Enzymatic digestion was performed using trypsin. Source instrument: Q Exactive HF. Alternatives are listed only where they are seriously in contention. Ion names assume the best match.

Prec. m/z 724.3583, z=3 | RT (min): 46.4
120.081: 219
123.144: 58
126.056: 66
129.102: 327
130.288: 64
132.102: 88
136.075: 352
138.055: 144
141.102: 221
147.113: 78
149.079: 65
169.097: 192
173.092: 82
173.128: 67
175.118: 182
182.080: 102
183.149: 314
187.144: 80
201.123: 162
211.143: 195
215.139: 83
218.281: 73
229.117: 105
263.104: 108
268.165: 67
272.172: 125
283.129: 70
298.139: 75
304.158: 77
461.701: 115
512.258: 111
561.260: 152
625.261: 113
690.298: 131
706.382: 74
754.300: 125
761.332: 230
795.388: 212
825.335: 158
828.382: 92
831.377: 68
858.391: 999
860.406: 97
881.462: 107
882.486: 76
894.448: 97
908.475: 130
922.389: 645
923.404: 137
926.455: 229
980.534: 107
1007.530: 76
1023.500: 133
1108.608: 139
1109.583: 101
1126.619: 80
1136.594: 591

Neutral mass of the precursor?
A neutral mass of 2170.053 Da follows from (m/z − 1.00728) × 3.

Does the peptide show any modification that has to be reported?
Yes, modified as follows: oxidation on M17.

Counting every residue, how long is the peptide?
Number of residues: 19.

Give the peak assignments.
175.118 [y1+ +R], 304.158 [y2+ +E], 625.261 [y5+ +SSM[Oxidation]], 754.300 [y6+ +E], 825.335 [y7+ +A], 922.389 [y8+ +P], 461.701 [y8++], 211.143 [b2+ +LP], 795.388 [b7+], 908.475 [b8+ +L], 1007.530 [b9+ +V], 1136.594 [b10+ +E], 561.260 [y5-CH4SO+], 690.298 [y6-CH4SO+], 858.391 [y8-CH4SO+], 183.149 [a2+], 298.139 [int PAE]

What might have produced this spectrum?
LPPSREDLVEIPAESSM[Oxidation]ER
Probability: 99%

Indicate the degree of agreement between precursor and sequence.
The theoretical m/z is 724.3598, which gives an error of -2.1 ppm.

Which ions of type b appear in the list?
b2, b7, b8, b9 and b10.